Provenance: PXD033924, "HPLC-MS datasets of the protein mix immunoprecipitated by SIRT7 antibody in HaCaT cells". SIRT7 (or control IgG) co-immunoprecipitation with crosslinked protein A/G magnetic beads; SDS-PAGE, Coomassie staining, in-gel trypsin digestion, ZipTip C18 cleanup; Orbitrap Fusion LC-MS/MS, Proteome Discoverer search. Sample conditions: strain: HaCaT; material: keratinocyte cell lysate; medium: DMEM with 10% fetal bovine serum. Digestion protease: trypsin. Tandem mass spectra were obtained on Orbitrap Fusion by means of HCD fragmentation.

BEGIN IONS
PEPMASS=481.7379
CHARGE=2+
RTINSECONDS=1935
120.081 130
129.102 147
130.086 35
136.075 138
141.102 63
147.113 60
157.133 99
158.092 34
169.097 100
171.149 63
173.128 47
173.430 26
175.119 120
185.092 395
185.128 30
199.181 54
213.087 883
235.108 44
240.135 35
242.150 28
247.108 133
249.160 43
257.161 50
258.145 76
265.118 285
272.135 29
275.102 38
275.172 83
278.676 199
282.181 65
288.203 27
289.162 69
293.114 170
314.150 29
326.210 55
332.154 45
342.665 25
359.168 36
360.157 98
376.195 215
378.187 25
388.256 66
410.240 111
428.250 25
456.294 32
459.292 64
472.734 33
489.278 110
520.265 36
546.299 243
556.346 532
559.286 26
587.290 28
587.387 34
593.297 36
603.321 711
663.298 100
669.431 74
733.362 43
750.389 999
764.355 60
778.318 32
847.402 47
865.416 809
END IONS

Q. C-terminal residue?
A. Arginine [R].

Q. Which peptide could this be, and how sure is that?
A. PDFGGLSGGR
Match confidence: firm

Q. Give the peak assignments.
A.
120.081,immonium F
158.092,y1-NH3
175.119,y1
185.092,a2
213.087,b2
240.135,GLS-H2O internal
258.145,GLS internal
272.135,y3-NH3
289.162,y3
359.168,y4-NH3
360.157,b3
376.195,y4
472.734,precursor-H2O²⁺
489.278,y5
546.299,y6
603.321,y7
733.362,y8-NH3
750.389,y8
847.402,y9-H2O
865.416,y9

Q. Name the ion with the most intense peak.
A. m/z 750.389 is identified as y8, representing the last 8 residues (FGGLSGGR), charge 1+.